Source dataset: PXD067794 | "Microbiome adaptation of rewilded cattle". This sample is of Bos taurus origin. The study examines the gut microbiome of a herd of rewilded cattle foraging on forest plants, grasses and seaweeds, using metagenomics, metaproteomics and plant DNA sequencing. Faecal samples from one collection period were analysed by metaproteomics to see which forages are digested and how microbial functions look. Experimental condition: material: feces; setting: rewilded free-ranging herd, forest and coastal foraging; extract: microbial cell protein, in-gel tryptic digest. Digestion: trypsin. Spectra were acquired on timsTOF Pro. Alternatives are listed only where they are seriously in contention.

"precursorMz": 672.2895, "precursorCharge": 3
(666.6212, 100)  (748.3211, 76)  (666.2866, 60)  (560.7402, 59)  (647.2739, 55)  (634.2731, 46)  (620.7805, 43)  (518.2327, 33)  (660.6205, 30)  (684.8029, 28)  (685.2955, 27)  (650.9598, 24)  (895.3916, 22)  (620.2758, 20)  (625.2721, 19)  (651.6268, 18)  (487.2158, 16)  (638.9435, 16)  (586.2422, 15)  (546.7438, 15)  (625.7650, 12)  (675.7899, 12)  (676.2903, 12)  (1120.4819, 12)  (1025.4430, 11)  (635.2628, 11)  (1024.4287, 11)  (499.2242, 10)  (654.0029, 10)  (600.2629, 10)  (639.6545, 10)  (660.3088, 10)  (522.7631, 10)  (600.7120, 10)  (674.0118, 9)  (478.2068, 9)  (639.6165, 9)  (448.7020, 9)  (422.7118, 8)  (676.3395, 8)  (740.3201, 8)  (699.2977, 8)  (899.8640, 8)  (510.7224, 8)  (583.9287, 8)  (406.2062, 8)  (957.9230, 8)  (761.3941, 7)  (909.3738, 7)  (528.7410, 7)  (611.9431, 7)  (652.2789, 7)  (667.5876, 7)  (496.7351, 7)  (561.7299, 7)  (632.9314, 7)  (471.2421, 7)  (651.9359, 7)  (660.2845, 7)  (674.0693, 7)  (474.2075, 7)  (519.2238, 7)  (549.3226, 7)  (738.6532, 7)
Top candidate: TPYHFPTM[Oxidation]EFTENNDR
Chance of being right: 99%
PTMs: oxidation on M8 | Monoisotopic mass: 2013.8527 Da | Order not shown by the fragments: T1-H4, P6-T7, N13-R16
Fragment annotation:
  518.2327 y_4
  647.2739 y_5
  748.3211 y_6
  895.3916 y_7
  1024.4287 y_8
  586.2422 y_9++
  685.2955 y_11++
  499.2242 b_4
  1120.4819 b_9
  560.7402 b_9++
  634.2731 b_10++
  684.8029 b_11++
  676.2903 y_11-H2O++
  899.8640 y_14-H2O++
  487.2158 b_8-H2O++
  625.2721 b_10-H2O++
  675.7899 b_11-H2O++
  740.3201 b_12-H2O++
  650.9598 precursor-CH4SO+++
  666.2866 precursor-H2O+++
  666.6212 precursor-NH3+++